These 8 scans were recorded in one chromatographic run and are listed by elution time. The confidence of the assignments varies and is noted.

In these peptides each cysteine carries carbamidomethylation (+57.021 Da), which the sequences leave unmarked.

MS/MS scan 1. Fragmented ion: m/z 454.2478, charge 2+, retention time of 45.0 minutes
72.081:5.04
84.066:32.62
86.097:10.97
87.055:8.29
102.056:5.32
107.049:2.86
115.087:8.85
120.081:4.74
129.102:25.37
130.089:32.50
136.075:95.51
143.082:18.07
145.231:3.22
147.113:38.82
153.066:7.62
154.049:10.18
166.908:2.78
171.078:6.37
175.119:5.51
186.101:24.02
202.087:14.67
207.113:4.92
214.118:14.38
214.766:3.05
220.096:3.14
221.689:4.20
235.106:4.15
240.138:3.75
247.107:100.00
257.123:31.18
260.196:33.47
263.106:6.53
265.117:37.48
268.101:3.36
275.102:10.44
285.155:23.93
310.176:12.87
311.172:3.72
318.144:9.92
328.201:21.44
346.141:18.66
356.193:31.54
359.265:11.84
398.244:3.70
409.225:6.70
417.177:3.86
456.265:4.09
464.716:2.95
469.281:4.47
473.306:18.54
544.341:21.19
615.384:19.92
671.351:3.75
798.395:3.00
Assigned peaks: y1 +K at 147.113, y2 +I at 260.196, y3 +V at 359.265, y4 +N at 473.306, y5 +A at 544.341, y6 +A at 615.384, y1-H2O at 129.102, y1-NH3 at 130.089, b2-H2O at 275.102, b3-H2O at 346.141, b4-H2O at 417.177, a1 at 102.056, a2 at 265.117, int. AA-CO at 115.087, int. AA at 143.082, int. YA-CO at 207.113, int. NV at 214.118, int. YA at 235.106, int. AAN at 257.123, int. ANV at 285.155, int. AANV at 356.193, imm(V) at 72.081, imm(L/I) at 86.097, imm(N) at 87.055, imm(Y) at 136.075
Best match: EYAANVIK (near certain)

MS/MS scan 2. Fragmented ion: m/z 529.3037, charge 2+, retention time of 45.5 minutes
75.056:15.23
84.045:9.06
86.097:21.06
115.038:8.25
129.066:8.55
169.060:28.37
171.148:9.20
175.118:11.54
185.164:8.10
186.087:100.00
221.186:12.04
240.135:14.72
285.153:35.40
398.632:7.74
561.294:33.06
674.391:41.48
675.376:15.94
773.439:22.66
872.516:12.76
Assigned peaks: y1 +R at 175.118, y5 at 561.294, y6 +I at 674.391, y7 +V at 773.439, y8 +V at 872.516, b2 +GQ at 186.087, b3 +V at 285.153, b2-NH3 at 169.060, imm(E-H2O) at 84.045, imm(L/I) at 86.097
Best match: GQVVIGETVR (near certain)

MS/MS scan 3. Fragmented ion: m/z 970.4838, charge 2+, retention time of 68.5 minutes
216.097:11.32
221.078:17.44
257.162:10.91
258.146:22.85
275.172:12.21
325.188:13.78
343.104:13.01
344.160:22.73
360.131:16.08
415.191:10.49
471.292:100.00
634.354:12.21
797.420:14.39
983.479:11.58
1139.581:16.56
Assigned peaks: y2 +QK at 275.172, y4 +PV at 471.292, y5 +Y at 634.354, y6 +Y at 797.420, y8 +AD at 983.479, y10 +GV at 1139.581, b2 +SQ at 216.097, b3 +Q at 344.160, b4 +A at 415.191, y2-H2O at 257.162, y2-NH3 at 258.146, int. PVQ at 325.188, int. QAC at 360.131
Best match: SQQACLIGVADYYPVQK (toss-up); or SQQACIIGVADYYPVQK (long shot)

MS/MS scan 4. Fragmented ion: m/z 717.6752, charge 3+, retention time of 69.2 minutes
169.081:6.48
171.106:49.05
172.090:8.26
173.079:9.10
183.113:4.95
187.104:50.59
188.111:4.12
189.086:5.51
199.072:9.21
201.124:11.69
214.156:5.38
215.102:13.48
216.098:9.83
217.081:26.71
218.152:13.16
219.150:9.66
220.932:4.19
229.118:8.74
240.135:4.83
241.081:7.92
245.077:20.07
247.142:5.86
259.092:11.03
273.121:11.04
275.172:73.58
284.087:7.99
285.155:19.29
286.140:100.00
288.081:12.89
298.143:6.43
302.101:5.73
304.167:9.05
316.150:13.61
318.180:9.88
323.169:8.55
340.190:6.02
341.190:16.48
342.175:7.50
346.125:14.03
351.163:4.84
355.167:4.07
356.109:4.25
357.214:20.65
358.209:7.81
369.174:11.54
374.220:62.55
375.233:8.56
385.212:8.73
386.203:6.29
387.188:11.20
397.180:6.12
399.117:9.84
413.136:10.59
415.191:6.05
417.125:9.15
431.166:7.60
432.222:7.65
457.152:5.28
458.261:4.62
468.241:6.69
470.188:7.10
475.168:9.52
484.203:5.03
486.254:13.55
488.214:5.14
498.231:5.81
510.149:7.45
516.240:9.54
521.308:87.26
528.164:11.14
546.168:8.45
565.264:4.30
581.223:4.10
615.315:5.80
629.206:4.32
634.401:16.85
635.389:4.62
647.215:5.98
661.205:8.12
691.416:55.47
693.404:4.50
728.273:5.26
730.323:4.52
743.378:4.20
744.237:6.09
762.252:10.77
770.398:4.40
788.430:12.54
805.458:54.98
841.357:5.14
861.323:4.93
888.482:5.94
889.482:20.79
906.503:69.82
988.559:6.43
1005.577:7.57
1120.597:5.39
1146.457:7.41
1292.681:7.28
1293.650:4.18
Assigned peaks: y2 +AK at 218.152, y3 +G at 275.172, y5 +FV at 521.308, y6 +I at 634.401, y7 +G at 691.416, y8 +N at 805.458, y9 +T at 906.503, y10 +V at 1005.577, y11 +D at 1120.597, b3 +GLD at 286.140, b4 +V at 385.212, b5 +T at 486.254, b7 +DE at 730.323, b11 at 1146.457, y2-NH3 at 201.124, y4-NH3 at 357.214, y8-NH3 at 788.430, y9-H2O at 888.482, y9-NH3 at 889.482, y10-NH3 at 988.559, b5-H2O at 468.241, b8-H2O at 841.357, a5 at 458.261, int. TD-CO at 189.086, int. TD-H2O at 199.072, int. DV at 215.102, int. TN at 216.098, int. TD at 217.081, int. FV-CO at 219.150, int. LD at 229.118, int. EE-H2O at 241.081, int. DE at 245.077, int. FV at 247.142, int. EE at 259.092, int. TNG at 273.121, int. EGD-H2O at 284.087, int. NGI at 285.155, int. GDD at 288.081, int. EGD at 302.101, int. FVG at 304.167, int. DVT at 316.150, int. GIF at 318.180, int. TDE at 346.125, int. TNGI at 386.203, int. EGDD at 417.125, int. NGIF at 432.222, int. TDEE at 475.168
Best match: GLDVTDEEGDDVTNGIFVGAK (near certain)

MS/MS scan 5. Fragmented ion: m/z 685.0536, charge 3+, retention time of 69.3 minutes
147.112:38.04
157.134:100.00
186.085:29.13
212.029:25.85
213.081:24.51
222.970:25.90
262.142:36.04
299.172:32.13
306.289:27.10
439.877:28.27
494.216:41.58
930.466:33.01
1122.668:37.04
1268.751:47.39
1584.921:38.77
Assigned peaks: y1 +K at 147.112, y2 +D at 262.142, y11 at 1268.751, b3 +AIN at 299.172, a2 at 157.134, int. NA at 186.085
Best match: AINAVTNTPIIRPVVTMDK (toss-up)

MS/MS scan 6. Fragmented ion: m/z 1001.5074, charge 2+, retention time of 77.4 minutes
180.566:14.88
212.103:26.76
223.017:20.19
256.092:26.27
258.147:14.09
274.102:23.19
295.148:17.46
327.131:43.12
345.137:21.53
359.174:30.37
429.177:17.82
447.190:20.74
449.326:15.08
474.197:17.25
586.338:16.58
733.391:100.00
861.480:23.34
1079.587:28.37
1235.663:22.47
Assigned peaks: y6 at 733.391, y7 +K at 861.480, y9 +AF at 1079.587, y11 +GV at 1235.663, b3 +DGT at 274.102, b4 +A at 345.137, y2-H2O at 258.147, b3-H2O at 256.092, b4-H2O at 327.131, b5-H2O at 474.197, int. PN at 212.103
Best match: DGTAFFQGVAFKPNFVEK (very likely)

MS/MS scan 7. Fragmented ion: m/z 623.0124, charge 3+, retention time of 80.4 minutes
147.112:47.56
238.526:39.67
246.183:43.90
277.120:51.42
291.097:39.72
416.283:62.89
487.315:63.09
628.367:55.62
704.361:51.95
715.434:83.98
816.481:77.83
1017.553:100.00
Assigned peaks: y1 +K at 147.112, y2 +V at 246.183, y4 +GI at 416.283, y5 +A at 487.315, y7 +DI at 715.434, y8 +T at 816.481, b6 at 628.367
Best match: KTVPTTFEFTDIAGIVK (very likely)

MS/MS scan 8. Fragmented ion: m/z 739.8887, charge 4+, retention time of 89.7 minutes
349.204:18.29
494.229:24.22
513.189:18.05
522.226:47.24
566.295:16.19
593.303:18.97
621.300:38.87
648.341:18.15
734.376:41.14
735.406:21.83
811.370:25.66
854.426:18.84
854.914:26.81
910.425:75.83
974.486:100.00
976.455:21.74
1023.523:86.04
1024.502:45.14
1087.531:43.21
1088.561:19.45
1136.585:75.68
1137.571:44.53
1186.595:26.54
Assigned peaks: y3 +TTK at 349.204, y6 +ADL at 648.341, y9 +PND at 974.486, y16^2 at 854.426, b7 at 811.370, b8 +V at 910.425, b9 +L at 1023.523, b10 +L at 1136.585, b20-H2O^2 at 1088.561, int. PNDAD at 513.189, int. PAESH at 522.226, int. PAESHV at 621.300
Best match: KGFTFDDVLLIPAESHVLPNDADLTTK (very likely)

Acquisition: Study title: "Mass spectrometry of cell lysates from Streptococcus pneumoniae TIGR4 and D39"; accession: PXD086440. The study covers Streptococcus pneumoniae TIGR4 and Streptococcus pneumoniae D39. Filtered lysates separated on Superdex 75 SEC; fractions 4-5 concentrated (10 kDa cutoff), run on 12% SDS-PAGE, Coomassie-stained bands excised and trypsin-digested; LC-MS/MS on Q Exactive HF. Sample details: strain: D39; genotype: wild type; material: cell lysate; extract: size-exclusion fractions 4-5, >10 kDa, SDS-PAGE band. The protein sample was treated with trypsin for digestion. The spectra were recorded on Q Exactive HF.